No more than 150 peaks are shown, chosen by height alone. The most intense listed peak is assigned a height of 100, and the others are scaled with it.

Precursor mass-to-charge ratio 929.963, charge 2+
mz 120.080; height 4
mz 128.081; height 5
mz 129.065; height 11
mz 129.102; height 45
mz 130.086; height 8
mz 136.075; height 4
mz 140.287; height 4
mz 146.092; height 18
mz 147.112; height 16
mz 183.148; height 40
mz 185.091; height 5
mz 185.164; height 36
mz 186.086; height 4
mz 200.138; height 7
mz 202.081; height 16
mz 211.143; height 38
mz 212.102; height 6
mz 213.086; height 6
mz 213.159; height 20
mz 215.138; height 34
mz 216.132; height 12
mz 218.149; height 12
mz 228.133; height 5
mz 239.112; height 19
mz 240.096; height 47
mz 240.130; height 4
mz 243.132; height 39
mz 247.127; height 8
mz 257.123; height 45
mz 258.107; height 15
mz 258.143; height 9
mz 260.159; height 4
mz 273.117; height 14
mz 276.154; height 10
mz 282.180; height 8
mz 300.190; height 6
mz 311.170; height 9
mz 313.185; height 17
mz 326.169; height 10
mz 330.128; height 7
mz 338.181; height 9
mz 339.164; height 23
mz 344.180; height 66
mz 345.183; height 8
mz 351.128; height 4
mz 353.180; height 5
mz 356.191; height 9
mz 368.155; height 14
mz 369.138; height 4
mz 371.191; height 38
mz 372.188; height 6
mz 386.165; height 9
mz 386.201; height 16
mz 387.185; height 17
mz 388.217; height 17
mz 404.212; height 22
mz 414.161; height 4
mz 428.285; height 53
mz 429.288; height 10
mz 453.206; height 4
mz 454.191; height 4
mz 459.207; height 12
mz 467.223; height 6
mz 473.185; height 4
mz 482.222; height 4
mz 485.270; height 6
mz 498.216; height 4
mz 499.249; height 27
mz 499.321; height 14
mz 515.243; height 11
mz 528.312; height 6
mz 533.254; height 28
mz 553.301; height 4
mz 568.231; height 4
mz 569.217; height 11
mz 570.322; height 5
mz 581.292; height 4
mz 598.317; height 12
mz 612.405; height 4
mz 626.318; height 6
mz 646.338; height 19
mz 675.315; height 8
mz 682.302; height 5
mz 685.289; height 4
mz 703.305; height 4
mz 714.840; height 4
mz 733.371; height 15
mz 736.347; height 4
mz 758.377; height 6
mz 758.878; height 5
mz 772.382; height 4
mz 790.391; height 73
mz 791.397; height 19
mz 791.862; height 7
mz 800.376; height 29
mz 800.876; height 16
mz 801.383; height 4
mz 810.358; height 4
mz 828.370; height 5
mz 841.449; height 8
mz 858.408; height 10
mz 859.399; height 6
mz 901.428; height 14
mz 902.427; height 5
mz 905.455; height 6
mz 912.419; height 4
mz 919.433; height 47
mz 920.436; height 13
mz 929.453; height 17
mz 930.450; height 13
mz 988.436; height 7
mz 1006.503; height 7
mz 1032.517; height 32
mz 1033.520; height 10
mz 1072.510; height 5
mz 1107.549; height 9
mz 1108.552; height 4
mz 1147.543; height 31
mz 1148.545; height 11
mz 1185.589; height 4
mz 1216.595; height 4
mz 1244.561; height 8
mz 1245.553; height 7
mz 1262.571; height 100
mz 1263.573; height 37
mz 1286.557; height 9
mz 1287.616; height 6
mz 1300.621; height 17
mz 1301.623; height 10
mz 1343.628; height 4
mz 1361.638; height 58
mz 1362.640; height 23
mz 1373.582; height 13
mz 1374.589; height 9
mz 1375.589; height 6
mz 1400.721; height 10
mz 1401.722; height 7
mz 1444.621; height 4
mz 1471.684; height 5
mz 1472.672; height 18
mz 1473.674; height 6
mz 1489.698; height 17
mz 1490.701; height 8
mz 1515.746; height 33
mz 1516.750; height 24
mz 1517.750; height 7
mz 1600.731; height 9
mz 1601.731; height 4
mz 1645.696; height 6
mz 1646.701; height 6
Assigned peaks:
m/z 247.127: y2 +ID
m/z 344.180: y3 +P
m/z 459.207: y4 +D
m/z 790.391: y7 +FAL
m/z 216.132: b2 +SK
m/z 313.185: b3 +P
m/z 528.312: b5 +SK
m/z 1216.595: b11
m/z 1400.721: b13 +AL
m/z 1515.746: b14 +D
m/z 758.377: b14++
m/z 326.169: y3-H2O
m/z 772.382: y7-H2O
m/z 120.080: imm F
m/z 345.183: y3 M+1
m/z 758.878: b14++ M+1
m/z 791.397: y7 M+1
m/z 1401.722: b13 M+1
m/z 1516.750: b14 M+1
m/z 1517.750: b14 M+2
Leading candidate: SKPSKPSEPMFALDPID 0.98
PTMs: none
Calculated monoisotopic mass: 1857.9183 Da
Share of listed intensity explained: 16%
Species: Mus musculus
Stretches of unproven order: S1-K2, S4-K5, P6-M10, A12-L13, I16-D17

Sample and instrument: The sample material stems from Mus musculus. Sample details: strain: C57BL/6J; material: quadriceps muscle; extract: multiplexed kinase inhibitor bead enrichment. Digestion enzyme: trypsin. Measured on Q Exactive HF (HCD).